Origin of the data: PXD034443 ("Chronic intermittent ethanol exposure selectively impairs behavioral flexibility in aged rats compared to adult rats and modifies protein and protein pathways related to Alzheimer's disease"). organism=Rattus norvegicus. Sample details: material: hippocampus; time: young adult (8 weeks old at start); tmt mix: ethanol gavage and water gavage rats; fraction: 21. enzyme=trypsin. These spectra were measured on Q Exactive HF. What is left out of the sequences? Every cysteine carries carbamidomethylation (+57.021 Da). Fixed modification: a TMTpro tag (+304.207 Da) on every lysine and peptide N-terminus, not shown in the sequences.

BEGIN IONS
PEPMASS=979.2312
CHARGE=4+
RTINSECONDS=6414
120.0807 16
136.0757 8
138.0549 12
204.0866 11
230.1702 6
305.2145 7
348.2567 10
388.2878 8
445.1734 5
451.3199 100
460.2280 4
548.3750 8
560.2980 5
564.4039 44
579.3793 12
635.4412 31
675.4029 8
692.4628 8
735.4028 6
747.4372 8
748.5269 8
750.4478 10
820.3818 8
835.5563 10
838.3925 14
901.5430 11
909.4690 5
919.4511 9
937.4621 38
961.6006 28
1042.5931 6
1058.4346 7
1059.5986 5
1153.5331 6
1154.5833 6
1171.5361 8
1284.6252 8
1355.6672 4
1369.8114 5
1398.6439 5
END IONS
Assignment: GMEESVPTMDGSAESLYVQGMELFEEALQK
Assignment confidence: possible
Identified fragments:
* 120.08 = immonium F
* 136.08 = immonium Y
* 305.21 = intact tag
* 445.17 = internal PTMD
* 451.32 = y1
* 579.38 = y2
* 692.46 = y3
* 820.38 = b5-H2O
* 838.39 = b5
* 909.47 = a6
* 919.45 = b6-H2O
* 937.46 = b6